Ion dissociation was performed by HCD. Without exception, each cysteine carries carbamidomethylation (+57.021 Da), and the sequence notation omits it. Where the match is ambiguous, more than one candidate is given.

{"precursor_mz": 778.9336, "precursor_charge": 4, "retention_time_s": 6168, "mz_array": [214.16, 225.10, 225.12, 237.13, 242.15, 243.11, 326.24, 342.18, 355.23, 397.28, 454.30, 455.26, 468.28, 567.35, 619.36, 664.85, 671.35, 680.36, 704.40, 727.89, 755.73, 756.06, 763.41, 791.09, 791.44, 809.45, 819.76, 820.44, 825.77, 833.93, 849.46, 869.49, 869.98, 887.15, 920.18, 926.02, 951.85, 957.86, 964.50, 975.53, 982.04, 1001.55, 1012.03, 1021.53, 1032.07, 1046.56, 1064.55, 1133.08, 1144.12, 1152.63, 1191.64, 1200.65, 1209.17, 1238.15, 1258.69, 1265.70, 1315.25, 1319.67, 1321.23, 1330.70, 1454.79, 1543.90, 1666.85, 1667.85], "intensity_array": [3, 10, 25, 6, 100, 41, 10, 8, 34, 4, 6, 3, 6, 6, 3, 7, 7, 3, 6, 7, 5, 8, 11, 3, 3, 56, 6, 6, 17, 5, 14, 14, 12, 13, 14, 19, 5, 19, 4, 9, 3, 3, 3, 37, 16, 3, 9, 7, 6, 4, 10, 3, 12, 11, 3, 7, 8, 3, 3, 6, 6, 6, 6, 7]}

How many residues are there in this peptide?
The peptide is 30 residues long.

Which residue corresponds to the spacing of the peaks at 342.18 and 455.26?
The observed gap, 113.08, agrees with the residue mass of leucine or isoleucine (L/I), 113.08.

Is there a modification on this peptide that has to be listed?
No, none to report.

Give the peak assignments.
243.11: y2 +HS, 342.18: y3 +V, 455.26: y4 +L, 809.45: y8, 1021.53: y10 +PD, 1191.64: y12 +GL, 664.85: y13 2+ +H, 964.50: y19 2+, 1064.55: y21 2+ +SL, 1133.08: y22 2+ +H, 755.73: y22 3+, 1238.15: y24 2+ +PL, 825.77: y24 3+, 849.46: y25 3+ +A, 887.15: y26 3+ +L, 920.18: y27 3+ +V, 957.86: y28 3+ +L, 242.15: b2 +LQ, 355.23: b3 +L, 454.30: b4 +V, 1152.63: b22 2+, 225.10: y2-H2O, 791.44: y8-H2O, 1012.03: y20-H2O 2+, 225.12: b2-NH3, 1144.12: b22-NH3 2+, 1321.23: b26-NH3 2+, 214.16: a2, 237.13: internal VH, 326.24: internal LVL, 397.28: internal LVLA, 468.28: internal PGSLL, 567.35: internal PGSLLV, 619.36: internal PLHSLA

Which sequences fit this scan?
LQLVLAPLHSLASQALEHGLPDPGSLLVHS - almost certain

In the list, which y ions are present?
y2, y3, y4, y8, y10, y12, y13, y19, y21, y22, y24, y25, y26, y27 and y28.

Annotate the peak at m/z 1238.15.
What appears at m/z 1238.15 is y24 2+, namely the last 24 residues (PLHSLASQALEHGLPDPGSLLVHS), charge 2+.

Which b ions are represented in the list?
b2, b3, b4 and b22.